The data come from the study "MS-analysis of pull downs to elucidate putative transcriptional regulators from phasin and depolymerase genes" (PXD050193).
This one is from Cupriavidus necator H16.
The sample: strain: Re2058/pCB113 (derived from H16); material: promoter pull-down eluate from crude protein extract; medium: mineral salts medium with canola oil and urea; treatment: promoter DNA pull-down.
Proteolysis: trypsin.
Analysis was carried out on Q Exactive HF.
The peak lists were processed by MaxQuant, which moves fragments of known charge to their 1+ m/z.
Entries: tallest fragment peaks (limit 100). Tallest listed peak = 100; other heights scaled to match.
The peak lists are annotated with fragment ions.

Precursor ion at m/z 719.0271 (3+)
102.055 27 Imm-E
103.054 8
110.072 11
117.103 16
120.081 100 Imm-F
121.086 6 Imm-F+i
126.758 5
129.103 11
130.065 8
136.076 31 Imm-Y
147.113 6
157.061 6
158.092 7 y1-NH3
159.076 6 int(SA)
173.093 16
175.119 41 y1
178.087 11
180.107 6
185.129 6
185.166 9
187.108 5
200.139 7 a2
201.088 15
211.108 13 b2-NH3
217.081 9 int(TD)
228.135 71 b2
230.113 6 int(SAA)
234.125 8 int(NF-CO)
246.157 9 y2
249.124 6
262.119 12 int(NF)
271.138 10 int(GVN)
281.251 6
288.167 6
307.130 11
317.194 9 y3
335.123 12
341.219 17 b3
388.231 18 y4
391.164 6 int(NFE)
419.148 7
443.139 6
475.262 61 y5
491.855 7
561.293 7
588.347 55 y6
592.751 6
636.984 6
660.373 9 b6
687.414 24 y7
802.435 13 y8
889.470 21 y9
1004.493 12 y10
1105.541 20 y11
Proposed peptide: VQLYGVNFETDSDVLSAAAR - 99%
Molecular formula: C94H147N25O33
Calculated mass: 2154.0593 Da
Precursor mass error: +0.1 ppm
Intensity explained: 74%
Cleavages seen: 14 of 19
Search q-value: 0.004
Stretches of unproven order: V1-Q2, Y4-V6, N7-E9